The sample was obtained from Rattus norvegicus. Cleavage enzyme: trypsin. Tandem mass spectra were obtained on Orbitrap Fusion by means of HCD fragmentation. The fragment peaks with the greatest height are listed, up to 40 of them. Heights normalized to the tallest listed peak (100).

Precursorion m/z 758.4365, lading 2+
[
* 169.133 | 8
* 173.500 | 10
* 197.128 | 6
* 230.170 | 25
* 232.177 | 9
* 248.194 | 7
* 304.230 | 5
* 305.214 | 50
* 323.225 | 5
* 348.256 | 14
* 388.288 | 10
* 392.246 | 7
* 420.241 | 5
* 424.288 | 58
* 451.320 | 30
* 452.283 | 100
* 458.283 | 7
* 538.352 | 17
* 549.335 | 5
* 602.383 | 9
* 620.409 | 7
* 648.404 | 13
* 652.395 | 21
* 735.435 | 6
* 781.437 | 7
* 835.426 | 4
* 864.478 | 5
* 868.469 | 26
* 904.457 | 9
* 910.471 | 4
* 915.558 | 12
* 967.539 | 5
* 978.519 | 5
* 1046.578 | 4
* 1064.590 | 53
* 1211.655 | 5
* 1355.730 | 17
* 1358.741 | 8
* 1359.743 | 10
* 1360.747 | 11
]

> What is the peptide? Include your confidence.
1. (tmtpro)-FPVSENSK(tmtpro) (99%)

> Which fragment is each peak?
{"169.133": "int. PV-CO", "197.128": "int. PV", "305.214": "tag ion", "424.288": "a1", "451.320": "y1", "452.283": "b1", "538.352": "y2", "549.335": "b2", "620.409": "a3", "648.404": "b3", "652.395": "y3", "735.435": "b4", "781.437": "y4", "864.478": "b5", "868.469": "y5", "967.539": "y6", "978.519": "b6", "1046.578": "y7-H2O", "1064.590": "y7"}

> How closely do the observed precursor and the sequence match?
The m/z calculates to 758.4368, so the error is -0.4 ppm.

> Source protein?
Nicotinamide phosphoribosyltransferase (Nampt, Q80Z29), residues 332 to 339.